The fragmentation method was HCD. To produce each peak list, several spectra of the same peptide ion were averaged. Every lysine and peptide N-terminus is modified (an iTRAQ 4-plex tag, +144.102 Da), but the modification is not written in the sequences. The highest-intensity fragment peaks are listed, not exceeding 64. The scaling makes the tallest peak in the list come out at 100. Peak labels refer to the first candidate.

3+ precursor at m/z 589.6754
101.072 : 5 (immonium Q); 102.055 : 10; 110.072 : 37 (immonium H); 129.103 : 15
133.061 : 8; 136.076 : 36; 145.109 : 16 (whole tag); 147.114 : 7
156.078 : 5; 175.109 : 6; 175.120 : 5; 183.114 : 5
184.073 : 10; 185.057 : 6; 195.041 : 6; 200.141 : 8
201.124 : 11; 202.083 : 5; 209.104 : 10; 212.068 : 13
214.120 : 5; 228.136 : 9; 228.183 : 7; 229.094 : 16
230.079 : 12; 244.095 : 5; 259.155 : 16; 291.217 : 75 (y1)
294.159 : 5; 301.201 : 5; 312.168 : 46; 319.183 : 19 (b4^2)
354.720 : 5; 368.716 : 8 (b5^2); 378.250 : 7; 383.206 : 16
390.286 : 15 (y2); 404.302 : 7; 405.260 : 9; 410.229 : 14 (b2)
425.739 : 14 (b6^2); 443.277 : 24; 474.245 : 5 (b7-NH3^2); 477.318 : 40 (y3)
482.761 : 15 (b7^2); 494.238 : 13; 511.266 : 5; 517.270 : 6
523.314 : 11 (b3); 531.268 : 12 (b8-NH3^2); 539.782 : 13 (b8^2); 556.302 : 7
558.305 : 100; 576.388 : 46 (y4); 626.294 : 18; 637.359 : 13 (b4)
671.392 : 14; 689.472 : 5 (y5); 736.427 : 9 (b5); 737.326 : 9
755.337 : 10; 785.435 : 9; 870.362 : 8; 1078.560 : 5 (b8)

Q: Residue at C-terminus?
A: Residue: lysine (K).

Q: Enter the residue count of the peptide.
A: Peptide length = 13 residues.

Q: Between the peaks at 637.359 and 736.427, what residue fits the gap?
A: The difference is 99.068, which corresponds to valine (V), residue mass 99.068.

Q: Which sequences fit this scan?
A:
1) QHINVNNNIVSVK (0.99)

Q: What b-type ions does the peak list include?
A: b2, b3, b4, b5, b6, b7 and b8.